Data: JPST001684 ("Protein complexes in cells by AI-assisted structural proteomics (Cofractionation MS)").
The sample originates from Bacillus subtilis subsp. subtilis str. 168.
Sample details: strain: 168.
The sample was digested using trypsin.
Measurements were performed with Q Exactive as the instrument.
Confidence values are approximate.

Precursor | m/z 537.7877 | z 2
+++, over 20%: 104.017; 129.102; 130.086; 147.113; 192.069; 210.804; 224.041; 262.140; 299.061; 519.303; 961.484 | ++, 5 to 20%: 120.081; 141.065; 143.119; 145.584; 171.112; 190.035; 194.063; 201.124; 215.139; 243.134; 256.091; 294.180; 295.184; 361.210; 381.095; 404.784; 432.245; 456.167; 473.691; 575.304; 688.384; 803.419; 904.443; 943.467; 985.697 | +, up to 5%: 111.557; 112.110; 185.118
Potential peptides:
* IGTDIE[Methyl]AVDK (prob. 90%)
Mods: methylation on E6
Formula: C46H79N11O18
Monoisotopic mass: 1073.5605 Da
Precursor mass error: +0.4 ppm
Backbone bonds with an ion: 9 of 9
From protein: Valine--tRNA ligase (valS, Q05873)
Organism: Bacillus subtilis
Order not fixed by the main ion series: none
Interpreted peaks: y(1) 147.113, y(1)-H2O 129.102, y(9) 961.484, y(1)-NH3 130.086, y(2) 262.140, y(4) 432.245, b(2) 171.112, y(5) 575.304, y(6) 688.384, y(9)-H2O 943.467, y(3) 361.210, y(7) 803.419, a(2) 143.119